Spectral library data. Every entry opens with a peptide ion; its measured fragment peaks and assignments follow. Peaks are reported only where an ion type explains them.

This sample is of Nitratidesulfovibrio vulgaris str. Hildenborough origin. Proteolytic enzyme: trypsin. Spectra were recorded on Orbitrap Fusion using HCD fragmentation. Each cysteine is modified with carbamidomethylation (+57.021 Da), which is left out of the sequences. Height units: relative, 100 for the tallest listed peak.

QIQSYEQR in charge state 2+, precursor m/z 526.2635
-----
101.071 <16> (a(1))
136.076 <7> (Imm-Y)
175.120 <11> (y(1))
214.156 <40> (a(2))
224.140 <19> (b(2)-H2O)
225.124 <11> (b(2)-NH3)
242.151 <9> (b(2))
286.152 <3> (y(2)-NH3)
303.179 <35> (y(2))
352.200 <7> (b(3)-H2O)
353.183 <12> (b(3)-NH3)
396.687 <14> (y(6)-H2O++)
415.194 <2> (y(3)-NH3)
432.222 <22> (y(3))
517.259 <52> (parent-H2O++)
595.286 <26> (y(4))
682.319 <90> (y(5))
792.366 <12> (y(6)-H2O)
793.352 <32> (y(6)-NH3)
810.378 <100> (y(6))
923.463 <9> (y(7))
-----
Match confidence: 99%

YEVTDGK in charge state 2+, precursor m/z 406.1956
-----
129.103 <12> (y(1)-H2O)
136.076 <100> (Imm-Y)
186.124 <5> (y(2)-H2O)
204.135 <40> (y(2))
265.119 <29> (a(2))
293.115 <16> (b(2))
319.163 <17> (y(3))
420.211 <25> (y(4))
519.281 <17> (y(5))
648.323 <6> (y(6))
-----
Match confidence: 99%